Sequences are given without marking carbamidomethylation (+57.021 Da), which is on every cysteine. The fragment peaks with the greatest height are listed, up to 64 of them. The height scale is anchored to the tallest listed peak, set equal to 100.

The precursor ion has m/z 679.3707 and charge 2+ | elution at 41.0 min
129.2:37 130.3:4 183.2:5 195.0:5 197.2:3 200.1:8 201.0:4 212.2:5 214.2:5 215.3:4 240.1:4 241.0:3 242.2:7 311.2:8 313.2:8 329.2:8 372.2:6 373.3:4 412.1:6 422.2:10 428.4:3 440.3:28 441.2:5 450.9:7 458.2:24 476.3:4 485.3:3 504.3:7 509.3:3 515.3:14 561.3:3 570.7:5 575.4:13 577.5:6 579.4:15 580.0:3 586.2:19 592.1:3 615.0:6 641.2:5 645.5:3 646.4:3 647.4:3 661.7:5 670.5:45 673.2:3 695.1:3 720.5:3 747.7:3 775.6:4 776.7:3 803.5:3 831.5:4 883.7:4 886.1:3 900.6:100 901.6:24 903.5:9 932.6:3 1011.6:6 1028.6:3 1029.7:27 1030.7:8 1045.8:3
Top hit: EAKEPLDVSLTR
Match probability: 99%
Calculated monoisotopic mass: 1356.7249 Da
Mass error: +1.4 ppm
Share of listed intensity explained: 58%
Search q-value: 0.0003
Source protein: Peptidase S41 (BK022_26465, A0A1S1NZK6)
Taxon: Methylorubrum extorquens
Peak labels: 183.2 -> b2-H2O | 311.2 -> b3-H2O | 329.2 -> b3 | 372.2 -> y3-NH3 | 440.3 -> b4-H2O | 450.9 -> y8^2 | 458.2 -> b4 | 476.3 -> y4 | 515.3 -> y9^2 | 575.4 -> y5 | 579.4 -> y10^2 | 670.5 -> p-H2O^2 | 803.5 -> y7 | 900.6 -> y8 | 901.6 -> y8+i | 1011.6 -> y9-H2O | 1029.7 -> y9 | 1030.7 -> y9+i

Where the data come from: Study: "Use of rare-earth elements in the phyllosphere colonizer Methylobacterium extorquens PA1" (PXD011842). Organism(s): Methylorubrum extorquens PA1. The sample: strain: PA1; material: bacterial cells. Digestion: trypsin. Spectra from Orbitrap Fusion, fragmentation method HCD. Fragments were measured at unit resolution, so match them within 0.5 m/z.